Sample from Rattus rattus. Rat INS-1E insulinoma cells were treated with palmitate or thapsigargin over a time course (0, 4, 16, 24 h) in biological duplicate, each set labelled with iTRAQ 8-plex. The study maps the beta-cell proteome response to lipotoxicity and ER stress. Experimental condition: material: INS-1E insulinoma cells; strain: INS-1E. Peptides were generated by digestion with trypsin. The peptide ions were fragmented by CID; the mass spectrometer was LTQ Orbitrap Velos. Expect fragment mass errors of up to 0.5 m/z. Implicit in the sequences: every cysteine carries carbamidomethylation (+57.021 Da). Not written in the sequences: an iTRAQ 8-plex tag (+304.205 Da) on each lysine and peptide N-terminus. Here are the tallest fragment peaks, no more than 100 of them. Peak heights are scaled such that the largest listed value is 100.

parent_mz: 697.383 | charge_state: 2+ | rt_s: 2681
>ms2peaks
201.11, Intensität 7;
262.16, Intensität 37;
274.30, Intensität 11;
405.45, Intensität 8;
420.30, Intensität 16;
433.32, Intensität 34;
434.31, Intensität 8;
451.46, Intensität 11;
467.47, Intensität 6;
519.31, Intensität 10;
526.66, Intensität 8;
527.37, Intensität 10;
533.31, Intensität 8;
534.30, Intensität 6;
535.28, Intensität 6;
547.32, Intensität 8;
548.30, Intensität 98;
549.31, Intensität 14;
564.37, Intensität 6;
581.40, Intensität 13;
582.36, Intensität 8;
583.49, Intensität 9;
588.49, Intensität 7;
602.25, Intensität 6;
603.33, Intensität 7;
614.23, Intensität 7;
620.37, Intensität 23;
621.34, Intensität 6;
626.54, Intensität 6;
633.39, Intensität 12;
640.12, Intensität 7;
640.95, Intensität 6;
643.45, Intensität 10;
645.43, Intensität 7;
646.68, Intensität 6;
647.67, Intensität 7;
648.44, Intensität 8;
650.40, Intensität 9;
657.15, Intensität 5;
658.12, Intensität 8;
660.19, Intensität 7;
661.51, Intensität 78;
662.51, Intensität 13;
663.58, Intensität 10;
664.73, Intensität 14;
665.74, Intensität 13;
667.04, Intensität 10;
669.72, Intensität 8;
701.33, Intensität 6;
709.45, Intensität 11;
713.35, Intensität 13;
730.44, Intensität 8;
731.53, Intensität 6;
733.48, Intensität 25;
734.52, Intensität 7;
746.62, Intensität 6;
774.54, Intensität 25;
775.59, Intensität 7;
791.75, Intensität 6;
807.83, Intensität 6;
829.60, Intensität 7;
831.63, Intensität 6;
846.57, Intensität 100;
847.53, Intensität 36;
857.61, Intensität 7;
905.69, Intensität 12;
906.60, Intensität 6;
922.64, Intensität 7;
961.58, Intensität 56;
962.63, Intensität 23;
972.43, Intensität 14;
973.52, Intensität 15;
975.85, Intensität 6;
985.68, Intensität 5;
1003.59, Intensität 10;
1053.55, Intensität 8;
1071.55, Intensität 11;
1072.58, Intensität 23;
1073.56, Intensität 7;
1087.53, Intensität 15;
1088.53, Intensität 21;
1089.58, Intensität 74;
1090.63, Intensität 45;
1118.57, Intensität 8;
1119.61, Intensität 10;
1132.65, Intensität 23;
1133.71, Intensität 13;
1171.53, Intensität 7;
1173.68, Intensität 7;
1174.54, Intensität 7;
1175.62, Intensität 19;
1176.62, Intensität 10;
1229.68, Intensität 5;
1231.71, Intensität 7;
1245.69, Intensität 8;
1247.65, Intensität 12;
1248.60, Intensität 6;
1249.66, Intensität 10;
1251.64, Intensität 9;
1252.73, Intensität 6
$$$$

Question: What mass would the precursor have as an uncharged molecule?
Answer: Neutral mass: 1392.751 Da; formula: (m/z − 1.00728) × 2.

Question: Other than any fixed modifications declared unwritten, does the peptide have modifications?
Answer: None.

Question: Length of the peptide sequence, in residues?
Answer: A total of 9 residues.

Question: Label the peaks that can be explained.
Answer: {"262.16": "y2", "405.45": "a1", "433.32": "b1", "434.31": "b1 isotope", "519.31": "y4", "548.30": "b2", "549.31": "b2 isotope", "603.33": "y5-NH3", "620.37": "y5", "621.34": "y5 isotope", "633.39": "a3", "643.45": "b3-H2O", "661.51": "b3", "662.51": "b3 isotope", "733.48": "y6", "734.52": "y6 isotope", "774.54": "b4", "775.59": "b4 isotope", "829.60": "y7-NH3", "846.57": "y7", "847.53": "y7 isotope", "857.61": "b5-H2O", "961.58": "y8", "962.63": "y8 isotope", "985.68": "b6-H2O", "1003.59": "b6", "1132.65": "b7", "1133.71": "b7 isotope"}

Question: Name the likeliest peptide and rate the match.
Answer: QDILTQESR 0.99

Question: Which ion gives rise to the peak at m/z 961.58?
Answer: The peak at m/z 961.58 comes from y8, that is, the last 8 residues (DILTQESR), charge 1+.

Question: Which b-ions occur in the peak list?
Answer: b1, b2, b3, b4, b6 and b7.

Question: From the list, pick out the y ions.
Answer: y2, y4, y5, y6, y7 and y8.

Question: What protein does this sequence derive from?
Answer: Nuclear receptor co-repressor 1 (Ncor1, A0ABK0M011, Rattus norvegicus), residues 1449 to 1457.